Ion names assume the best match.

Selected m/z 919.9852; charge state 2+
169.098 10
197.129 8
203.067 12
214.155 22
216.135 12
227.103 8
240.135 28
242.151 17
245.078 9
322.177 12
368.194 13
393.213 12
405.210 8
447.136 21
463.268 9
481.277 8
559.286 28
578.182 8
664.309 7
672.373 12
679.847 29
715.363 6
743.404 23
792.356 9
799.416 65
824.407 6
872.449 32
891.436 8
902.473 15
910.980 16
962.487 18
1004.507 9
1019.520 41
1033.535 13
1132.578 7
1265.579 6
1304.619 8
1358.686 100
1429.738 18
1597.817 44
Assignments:
405.21: y4
962.49: y10
1033.54: y11
1132.58: y12
1358.69: y14
679.85: y14²⁺
1429.74: y15
715.36: y15²⁺
1597.82: y17
799.42: y17²⁺
242.15: b2
481.28: b5
322.18: b3-NH3
393.21: b4-NH3
463.27: b5-H2O
214.16: a2
910.98: parent-H2O²⁺
169.10: int(PA)
227.10: int(PE)
240.14: int(PAA)
Leading candidate: QLPAAPEVATSNAALSNGK [probable, 90%]
Mods: none
Theoretical neutral mass: 1837.9534 Da
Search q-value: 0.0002
Observed mass: 1837.956 Da
Stretches of unproven order: Q1-L2, P3-A4, P6-E7, T10-L15, S16-K19

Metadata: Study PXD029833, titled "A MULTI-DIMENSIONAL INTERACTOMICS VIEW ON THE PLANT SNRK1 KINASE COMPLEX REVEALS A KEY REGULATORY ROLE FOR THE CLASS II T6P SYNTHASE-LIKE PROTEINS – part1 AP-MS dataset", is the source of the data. The analysed material came from Arabidopsis thaliana. The digestion used trypsin.